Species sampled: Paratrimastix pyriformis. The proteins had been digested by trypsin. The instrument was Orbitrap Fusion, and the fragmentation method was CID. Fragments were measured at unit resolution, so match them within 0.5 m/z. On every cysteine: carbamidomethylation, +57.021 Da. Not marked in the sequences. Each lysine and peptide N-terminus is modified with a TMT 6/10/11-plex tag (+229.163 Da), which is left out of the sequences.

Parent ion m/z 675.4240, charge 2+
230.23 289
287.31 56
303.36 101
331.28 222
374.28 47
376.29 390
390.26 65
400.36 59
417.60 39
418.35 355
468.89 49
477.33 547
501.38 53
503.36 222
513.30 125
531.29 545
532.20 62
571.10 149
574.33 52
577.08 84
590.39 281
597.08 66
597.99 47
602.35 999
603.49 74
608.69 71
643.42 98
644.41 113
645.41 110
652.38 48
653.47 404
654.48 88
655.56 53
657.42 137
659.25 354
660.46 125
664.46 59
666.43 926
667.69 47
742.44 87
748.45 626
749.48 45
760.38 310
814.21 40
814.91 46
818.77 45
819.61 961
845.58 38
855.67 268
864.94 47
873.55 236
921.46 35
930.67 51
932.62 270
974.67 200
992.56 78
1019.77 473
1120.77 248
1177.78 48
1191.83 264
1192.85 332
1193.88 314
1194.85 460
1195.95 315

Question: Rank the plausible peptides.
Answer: TSIAASLTK (prob. 0.99)

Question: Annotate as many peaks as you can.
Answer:
303.36: a1+
331.28: b1+
376.29: y1+
390.26: a2+
400.36: b2-H2O+
418.35: b2+
477.33: y2+
501.38: y8-H2O++
503.36: a3+
513.30: b3-H2O+
531.29: b3+
532.20: b3+ iso1
574.33: a4+
590.39: y3+
602.35: b4+
603.49: b4+ iso1
666.43: p-H2O++
742.44: b6-H2O+
748.45: y5+
749.48: y5+ iso1
760.38: b6+
819.61: y6+
845.58: a7+
855.67: b7-H2O+
873.55: b7+
932.62: y7+
974.67: b8+
1019.77: y8+

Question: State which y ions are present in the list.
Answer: y1, y2, y3, y5, y6, y7 and y8.

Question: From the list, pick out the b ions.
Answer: b1, b2, b3, b4, b6, b7 and b8.

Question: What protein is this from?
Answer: O-acetyl-ADP-ribose deacetylase MACROD2 (PAPYR_2483, A0ABQ8UTI7), residues 420 to 428.

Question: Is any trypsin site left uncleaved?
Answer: It has none.